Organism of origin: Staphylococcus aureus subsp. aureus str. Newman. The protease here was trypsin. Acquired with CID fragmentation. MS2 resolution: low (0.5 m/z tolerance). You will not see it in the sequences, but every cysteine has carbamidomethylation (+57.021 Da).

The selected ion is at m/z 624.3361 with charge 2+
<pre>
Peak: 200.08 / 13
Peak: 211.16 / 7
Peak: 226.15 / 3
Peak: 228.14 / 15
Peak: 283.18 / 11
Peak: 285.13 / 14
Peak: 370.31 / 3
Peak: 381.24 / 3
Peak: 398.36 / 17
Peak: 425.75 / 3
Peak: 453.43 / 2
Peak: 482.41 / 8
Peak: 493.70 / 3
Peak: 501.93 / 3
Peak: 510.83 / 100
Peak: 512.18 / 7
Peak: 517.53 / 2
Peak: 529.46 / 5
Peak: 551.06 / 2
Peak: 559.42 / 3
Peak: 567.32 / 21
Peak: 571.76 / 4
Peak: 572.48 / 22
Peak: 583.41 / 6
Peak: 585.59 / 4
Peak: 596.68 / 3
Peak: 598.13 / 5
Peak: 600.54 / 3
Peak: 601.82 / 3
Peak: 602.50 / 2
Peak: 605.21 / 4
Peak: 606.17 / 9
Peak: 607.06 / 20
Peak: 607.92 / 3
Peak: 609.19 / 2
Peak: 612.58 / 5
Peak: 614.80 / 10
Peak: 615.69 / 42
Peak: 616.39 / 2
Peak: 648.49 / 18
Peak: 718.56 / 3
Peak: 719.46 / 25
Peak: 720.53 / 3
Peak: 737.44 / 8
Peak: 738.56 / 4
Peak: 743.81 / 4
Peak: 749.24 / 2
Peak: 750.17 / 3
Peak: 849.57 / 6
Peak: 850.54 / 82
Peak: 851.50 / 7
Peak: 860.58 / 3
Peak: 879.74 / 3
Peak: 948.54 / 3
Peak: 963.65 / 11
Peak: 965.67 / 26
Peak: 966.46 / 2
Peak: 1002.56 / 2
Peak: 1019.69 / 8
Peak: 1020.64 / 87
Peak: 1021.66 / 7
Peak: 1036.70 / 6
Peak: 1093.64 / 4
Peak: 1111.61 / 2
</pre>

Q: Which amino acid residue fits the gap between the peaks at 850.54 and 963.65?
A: The difference is 113.11, which corresponds to leucine or isoleucine (L/I), residue mass 113.08.

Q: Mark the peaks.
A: a2 = 200.08; b2-NH3 = 211.16; b2 = 228.14; y3 = 283.18; b3 = 285.13; a4 = 370.31; b4 or y4 = 398.36; y9++ = 482.41; y10++ = 510.83; b5 = 529.46; y11++ = 567.32; a6 = 572.48; b6-NH3 = 583.41; b6 = 600.54; prec-H2O++ = 615.69; y6 = 648.49; y7 = 719.46; b7 = 737.44; b7 iso1 = 738.56; y8 = 850.54; y8 iso1 = 851.50; b9-NH3 = 948.54; y9 = 963.65; b9 = 965.67; y10-H2O = 1002.56; b10-NH3 = 1019.69; y10 = 1020.64; y10 iso1 = 1021.66; b10 = 1036.70; b11 = 1093.64

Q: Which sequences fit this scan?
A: NIGIMAHIDAGK(+8.01)
Confidence: secure, 99%
Alternatives: none

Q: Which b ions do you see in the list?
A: b2, b3, b5, b6, b7, b9, b10 and b11.

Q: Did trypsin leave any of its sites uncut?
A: Missed sites: 0.